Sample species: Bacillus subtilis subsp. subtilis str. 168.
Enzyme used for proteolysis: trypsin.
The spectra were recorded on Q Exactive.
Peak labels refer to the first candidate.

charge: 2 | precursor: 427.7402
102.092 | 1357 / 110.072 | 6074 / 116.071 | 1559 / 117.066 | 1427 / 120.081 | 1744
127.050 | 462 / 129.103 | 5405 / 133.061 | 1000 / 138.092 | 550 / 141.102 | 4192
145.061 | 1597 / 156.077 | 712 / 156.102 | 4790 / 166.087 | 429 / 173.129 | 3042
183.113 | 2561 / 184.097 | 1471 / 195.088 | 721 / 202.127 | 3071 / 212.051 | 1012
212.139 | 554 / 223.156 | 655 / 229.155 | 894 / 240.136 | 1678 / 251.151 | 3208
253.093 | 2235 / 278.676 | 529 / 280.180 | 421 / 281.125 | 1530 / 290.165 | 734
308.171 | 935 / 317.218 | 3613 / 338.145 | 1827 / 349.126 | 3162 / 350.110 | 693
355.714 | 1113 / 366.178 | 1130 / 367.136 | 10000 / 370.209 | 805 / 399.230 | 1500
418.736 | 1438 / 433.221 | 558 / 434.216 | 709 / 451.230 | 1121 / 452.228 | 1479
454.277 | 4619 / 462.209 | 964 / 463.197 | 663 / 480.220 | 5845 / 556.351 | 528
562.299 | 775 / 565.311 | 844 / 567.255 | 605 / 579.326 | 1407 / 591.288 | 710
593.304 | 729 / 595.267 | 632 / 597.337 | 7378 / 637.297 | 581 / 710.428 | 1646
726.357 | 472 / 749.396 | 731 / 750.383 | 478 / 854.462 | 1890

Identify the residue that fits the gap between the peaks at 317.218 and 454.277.
That is a gap of 137.059, so it matches histidine (H) (residue mass 137.059).

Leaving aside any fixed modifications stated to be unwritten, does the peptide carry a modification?
Yes. Modification list: methylation on E4.

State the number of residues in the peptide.
The peptide is 8 residues long.

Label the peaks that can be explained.
597.337 (y5); 110.072 (Imm-H); 129.103 (y1-H2O); 454.277 (y4); 317.218 (y3); 338.145 (internal E(me)HG); 240.136 (b3-H2O); 710.428 (y6); 145.061 (b2); 399.230 (y7^2); 418.736 (precursor-H2O^2); 117.066 (a2); 579.326 (y5-H2O); 451.230 (internal IE(me)HG); 355.714 (y6^2); 308.171 (internal HGL); 290.165 (y5-H2O^2); 127.050 (b2-H2O)

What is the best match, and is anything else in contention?
GSIE(me)HGLK (0.90)

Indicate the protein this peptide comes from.
Small ribosomal subunit protein uS11 (rpsK, P04969), residues 75 to 82.